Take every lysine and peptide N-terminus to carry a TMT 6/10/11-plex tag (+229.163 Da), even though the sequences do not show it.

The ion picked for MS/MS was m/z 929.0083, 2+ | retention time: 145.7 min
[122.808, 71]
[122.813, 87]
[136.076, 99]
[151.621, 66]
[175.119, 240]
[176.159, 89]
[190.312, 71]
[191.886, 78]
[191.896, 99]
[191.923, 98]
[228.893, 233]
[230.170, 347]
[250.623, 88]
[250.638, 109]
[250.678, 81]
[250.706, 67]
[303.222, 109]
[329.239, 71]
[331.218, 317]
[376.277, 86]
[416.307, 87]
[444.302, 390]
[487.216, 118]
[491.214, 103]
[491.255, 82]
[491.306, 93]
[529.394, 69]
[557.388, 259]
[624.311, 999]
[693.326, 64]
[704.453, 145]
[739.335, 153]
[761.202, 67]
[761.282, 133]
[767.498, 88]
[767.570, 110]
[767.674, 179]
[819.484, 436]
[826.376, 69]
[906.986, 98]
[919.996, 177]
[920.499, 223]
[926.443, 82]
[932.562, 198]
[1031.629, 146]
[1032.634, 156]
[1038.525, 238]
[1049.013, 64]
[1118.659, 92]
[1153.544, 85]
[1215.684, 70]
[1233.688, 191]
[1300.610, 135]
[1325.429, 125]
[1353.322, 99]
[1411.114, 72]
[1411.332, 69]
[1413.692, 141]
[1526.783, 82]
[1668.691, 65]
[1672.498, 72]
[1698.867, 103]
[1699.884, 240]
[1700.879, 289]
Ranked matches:
1. TLLFDLVSN[+0.9840]NAYTR, 99%
Mods: deamidation on N9
Molecular formula: C81[13C]4H134N19[15N]O26
Theoretical neutral mass: 1855.9883 Da
Intensity explained: 60%
Bonds covered: 10 of 13
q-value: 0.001
Precursor neutral mass: 1856.002 Da
Order not fixed by the main ion series: N10-T13
Fragment matches:
* 175.119 = y(1)
* 624.311 = y(5)
* 739.335 = y(6)
* 826.376 = y(7)
* 1038.525 = y(9)
* 1153.544 = y(10)
* 1300.610 = y(11)
* 1413.692 = y(12)
* 1526.783 = y(13)
* 331.218 = b(1)
* 444.302 = b(2)
* 557.388 = b(3)
* 704.453 = b(4)
* 819.484 = b(5)
* 932.562 = b(6)
* 1031.629 = b(7)
* 1118.659 = b(8)
* 1233.688 = b(9)
* 1215.684 = b(9)-H2O
* 303.222 = a(1)
* 416.307 = a(2)
* 529.394 = a(3)
* 919.996 = precursor-H2O²⁺
* 920.499 = precursor-NH3²⁺
* 136.076 = imm Y
* 230.170 = intact tag
* 1032.634 = b(7) iso1

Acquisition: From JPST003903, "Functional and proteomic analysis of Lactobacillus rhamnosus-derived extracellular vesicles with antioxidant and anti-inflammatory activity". The sample comes from Lacticaseibacillus rhamnosus. The study compares the proteomes of naturally secreted extracellular vesicles (EVs) and artificially generated cell-derived vesicles (CDVs) from a water kefir isolate of Lactobacillus rhamnosus. The vesicle types were also compared in antioxidant and anti-inflammatory cell assays. Six samples were TMT 6-plex labelled and pooled into one LC-MS/MS run. Sample conditions: strain: BS-Pro-8 (KCTC 15876BP); material: bacterial vesicles (extracellular vesicles and cell-derived vesicles, pooled); method: TMT 6-plex, nano-LC C18, Orbitrap Exploris 480; tmt channels: extracellular vesicles and cell-derived vesicles. Protease: trypsin. MS2 fragmentation method: HCD.